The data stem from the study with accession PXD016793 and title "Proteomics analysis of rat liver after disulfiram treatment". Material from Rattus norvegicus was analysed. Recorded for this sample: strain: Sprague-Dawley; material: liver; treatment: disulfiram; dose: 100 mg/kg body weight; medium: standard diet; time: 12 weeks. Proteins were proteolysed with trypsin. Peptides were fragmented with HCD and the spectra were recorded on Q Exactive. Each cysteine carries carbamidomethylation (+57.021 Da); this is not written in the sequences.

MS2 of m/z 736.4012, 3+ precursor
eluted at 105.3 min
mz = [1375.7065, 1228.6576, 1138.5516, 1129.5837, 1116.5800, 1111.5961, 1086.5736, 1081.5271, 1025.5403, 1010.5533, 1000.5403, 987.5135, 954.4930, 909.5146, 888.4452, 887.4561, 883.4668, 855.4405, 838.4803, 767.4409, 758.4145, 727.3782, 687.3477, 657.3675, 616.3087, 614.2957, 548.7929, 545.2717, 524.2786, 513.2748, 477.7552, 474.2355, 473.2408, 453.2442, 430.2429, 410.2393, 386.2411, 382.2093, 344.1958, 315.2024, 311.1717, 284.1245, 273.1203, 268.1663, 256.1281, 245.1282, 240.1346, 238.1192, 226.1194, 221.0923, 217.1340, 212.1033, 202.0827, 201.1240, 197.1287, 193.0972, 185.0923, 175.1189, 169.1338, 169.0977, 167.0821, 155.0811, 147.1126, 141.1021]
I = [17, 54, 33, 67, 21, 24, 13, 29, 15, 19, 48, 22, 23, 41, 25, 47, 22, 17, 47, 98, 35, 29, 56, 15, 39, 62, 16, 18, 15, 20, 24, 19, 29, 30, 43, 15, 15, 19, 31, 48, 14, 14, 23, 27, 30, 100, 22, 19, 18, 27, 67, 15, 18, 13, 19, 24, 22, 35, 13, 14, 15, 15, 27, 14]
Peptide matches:
1. PSAFAAAAPVAAATTAAPAAAAAPAK: confident
Theoretical neutral mass: 2206.1746 Da | Precursor error: +3.2 ppm | Explained intensity: 37% | Precursor neutral mass: 2206.182 Da | Termini: one end was not made by the enzyme
Assigned peaks: [(147.1126, "y1"), (315.2024, "y3"), (386.2411, "y4"), (767.4409, "y9"), (838.4803, "y10"), (909.5146, "y11"), (1010.5533, "y12"), (185.0923, "b2"), (256.1281, "b3"), (474.2355, "b5"), (545.2717, "b6"), (616.3087, "b7"), (687.3477, "b8"), (883.4668, "b10"), (1025.5403, "b12"), (201.1240, "y2-17"), (167.0821, "b2-18"), (238.1192, "b3-18"), (240.1346, "internal AAP"), (268.1663, "internal APV"), (311.1717, "internal AAAP"), (382.2093, "internal PAAAA"), (410.2393, "internal PVAAA"), (453.2442, "internal PAAAAA")]